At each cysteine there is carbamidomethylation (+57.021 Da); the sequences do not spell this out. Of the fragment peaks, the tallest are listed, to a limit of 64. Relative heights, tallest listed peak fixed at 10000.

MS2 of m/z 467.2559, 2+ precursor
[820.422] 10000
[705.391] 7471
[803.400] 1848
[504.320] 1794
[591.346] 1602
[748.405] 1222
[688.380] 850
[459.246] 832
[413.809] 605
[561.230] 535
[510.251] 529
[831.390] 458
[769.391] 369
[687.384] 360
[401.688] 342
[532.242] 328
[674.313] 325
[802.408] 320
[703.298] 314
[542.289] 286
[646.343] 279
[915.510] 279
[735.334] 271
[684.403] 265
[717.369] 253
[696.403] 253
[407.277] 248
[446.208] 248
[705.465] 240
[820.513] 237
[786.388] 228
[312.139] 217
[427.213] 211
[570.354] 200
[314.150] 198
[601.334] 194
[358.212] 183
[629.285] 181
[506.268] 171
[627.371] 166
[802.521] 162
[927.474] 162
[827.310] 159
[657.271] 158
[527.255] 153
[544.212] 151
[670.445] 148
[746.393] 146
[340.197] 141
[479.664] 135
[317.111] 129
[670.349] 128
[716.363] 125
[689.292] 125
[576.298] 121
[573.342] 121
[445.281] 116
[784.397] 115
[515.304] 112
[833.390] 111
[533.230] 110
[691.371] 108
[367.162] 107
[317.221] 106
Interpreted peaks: 504.320 (y4), 591.346 (y5), 705.391 (y6), 820.422 (y7), 527.255 (b5), 674.313 (b6), 573.342 (y5-H2O), 687.384 (y6-H2O), 688.380 (y6-NH3), 802.408 (y7-H2O), 803.400 (y7-NH3), 769.391 (b7-H2O), 317.111 (internal-DNS), 358.212 (internal-PFL)
What it could be:
* LDNSPFLK - 99%
Modifications: none; Molecular formula: C43H68N10O13; Monoisotopic mass: 932.4967 Da; Mass error: +0.6 ppm; Explained intensity: 67%; Protein match: Alpha-L-glutamate ligase-related protein ATP-grasp domain-containing protein (AM587_10017425, W2LLG0); Location: 231-238; Observed mass: 932.497 Da

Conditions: The biological material was derived from Phytophthora nicotianae. Sample conditions: material: zoospore cell body membrane fraction; time: zoospore stage; medium: V8 liquid medium, then 2% water agar for 7 days, zoospores released in water; extract: membrane-enriched (Mem-PER), SDS-PAGE gel band in-gel tryptic digest. enzyme=trypsin. The experiment used timsTOF Pro as its mass spectrometer.